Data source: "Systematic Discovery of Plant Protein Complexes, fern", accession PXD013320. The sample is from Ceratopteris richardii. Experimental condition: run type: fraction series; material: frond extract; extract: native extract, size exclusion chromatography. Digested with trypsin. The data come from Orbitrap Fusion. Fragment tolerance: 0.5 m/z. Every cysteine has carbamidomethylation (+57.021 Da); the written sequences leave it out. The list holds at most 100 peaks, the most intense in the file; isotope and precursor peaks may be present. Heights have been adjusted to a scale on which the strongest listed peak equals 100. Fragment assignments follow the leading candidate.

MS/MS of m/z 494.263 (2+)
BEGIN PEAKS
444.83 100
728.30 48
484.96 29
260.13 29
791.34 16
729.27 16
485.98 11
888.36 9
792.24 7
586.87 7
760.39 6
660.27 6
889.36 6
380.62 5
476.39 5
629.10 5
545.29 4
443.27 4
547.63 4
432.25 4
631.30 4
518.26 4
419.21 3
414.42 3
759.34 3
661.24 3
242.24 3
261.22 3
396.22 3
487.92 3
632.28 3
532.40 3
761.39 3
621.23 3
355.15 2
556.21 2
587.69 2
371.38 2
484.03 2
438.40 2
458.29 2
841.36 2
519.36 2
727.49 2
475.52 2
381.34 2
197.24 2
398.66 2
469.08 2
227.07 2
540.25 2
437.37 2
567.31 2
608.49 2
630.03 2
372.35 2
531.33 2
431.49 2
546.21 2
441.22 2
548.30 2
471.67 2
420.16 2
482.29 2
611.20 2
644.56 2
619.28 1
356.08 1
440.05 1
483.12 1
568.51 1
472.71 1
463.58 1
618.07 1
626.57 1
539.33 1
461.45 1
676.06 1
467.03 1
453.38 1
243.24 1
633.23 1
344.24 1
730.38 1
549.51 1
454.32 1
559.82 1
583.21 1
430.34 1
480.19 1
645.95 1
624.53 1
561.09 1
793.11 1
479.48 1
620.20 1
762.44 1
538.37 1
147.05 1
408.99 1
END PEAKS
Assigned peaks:
mz,ion
260.13,y2 +IK
432.25,y4 +GD
545.29,y5 +I
660.27,y6 +D
791.34,y7 +M
888.36,y8 +P
444.83,y8++
197.24,b2 +VP
443.27,b4 +MD
556.21,b5 +I
728.30,b7 +GD
841.36,b8 +I
242.24,y2-H2O
484.96,precursor-H2O++
546.21,y5 isotope
661.24,y6 isotope
729.27,b7 isotope
792.24,y7 isotope
889.36,y8 isotope
Shortlist:
- VPMDIGDIK, probability 0.99
Mods: none; Elemental formula: C43H74N10O14S; Calculated mass: 986.5107 Da; Intensity explained: 62%; Residues the ladder does not order: G6-D7